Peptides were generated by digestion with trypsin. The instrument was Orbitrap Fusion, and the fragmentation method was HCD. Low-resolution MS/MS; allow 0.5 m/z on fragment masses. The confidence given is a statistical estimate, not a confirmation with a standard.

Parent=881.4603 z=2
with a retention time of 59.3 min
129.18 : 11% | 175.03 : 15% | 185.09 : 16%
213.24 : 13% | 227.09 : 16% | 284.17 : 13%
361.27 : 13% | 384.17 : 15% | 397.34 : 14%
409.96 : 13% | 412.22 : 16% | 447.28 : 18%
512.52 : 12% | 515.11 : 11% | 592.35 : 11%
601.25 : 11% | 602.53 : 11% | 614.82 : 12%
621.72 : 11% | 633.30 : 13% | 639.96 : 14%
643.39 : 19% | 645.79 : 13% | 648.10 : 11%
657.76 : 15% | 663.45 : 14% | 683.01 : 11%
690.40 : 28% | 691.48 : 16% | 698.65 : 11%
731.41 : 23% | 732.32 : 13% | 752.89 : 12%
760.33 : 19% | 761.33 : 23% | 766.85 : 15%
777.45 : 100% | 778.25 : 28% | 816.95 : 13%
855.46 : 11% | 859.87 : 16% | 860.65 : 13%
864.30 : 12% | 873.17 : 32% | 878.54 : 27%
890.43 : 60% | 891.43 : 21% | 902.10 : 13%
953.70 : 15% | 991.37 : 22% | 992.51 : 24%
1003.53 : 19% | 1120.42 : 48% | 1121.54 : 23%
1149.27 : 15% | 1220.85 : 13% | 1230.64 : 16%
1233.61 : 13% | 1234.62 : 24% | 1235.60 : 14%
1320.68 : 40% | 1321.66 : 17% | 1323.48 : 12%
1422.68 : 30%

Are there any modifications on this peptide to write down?
No.

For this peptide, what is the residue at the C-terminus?
Arginine (R)

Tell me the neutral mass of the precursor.
It comes to 1760.906 Da, via (m/z − 1.00728) × 2.

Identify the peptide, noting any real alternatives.
#1 IVQTSLELFNQQGER: 99%

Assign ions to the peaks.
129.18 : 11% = ? | 175.03 : 15% = y1 | 185.09 : 16% = a2
213.24 : 13% = b2 | 227.09 : 16% = ? | 284.17 : 13% = ?
361.27 : 13% = y3 | 384.17 : 15% = ? | 397.34 : 14% = ?
409.96 : 13% = ? | 412.22 : 16% = ? | 447.28 : 18% = ?
512.52 : 12% = ? | 515.11 : 11% = ? | 592.35 : 11% = ?
601.25 : 11% = ? | 602.53 : 11% = ? | 614.82 : 12% = ?
621.72 : 11% = ? | 633.30 : 13% = ? | 639.96 : 14% = ?
643.39 : 19% = ? | 645.79 : 13% = ? | 648.10 : 11% = ?
657.76 : 15% = ? | 663.45 : 14% = ? | 683.01 : 11% = ?
690.40 : 28% = ? | 691.48 : 16% = ? | 698.65 : 11% = ?
731.41 : 23% = y6 | 732.32 : 13% = y6 iso1 | 752.89 : 12% = ?
760.33 : 19% = ? | 761.33 : 23% = ? | 766.85 : 15% = ?
777.45 : 100% = ? | 778.25 : 28% = ? | 816.95 : 13% = ?
855.46 : 11% = ? | 859.87 : 16% = ? | 860.65 : 13% = ?
864.30 : 12% = ? | 873.17 : 32% = ? | 878.54 : 27% = y7
890.43 : 60% = ? | 891.43 : 21% = ? | 902.10 : 13% = ?
953.70 : 15% = ? | 991.37 : 22% = y8 | 992.51 : 24% = ?
1003.53 : 19% = ? | 1120.42 : 48% = y9 | 1121.54 : 23% = y9 iso1
1149.27 : 15% = ? | 1220.85 : 13% = ? | 1230.64 : 16% = ?
1233.61 : 13% = y10 | 1234.62 : 24% = ? | 1235.60 : 14% = ?
1320.68 : 40% = y11 | 1321.66 : 17% = y11 iso1 | 1323.48 : 12% = ?
1422.68 : 30% = ?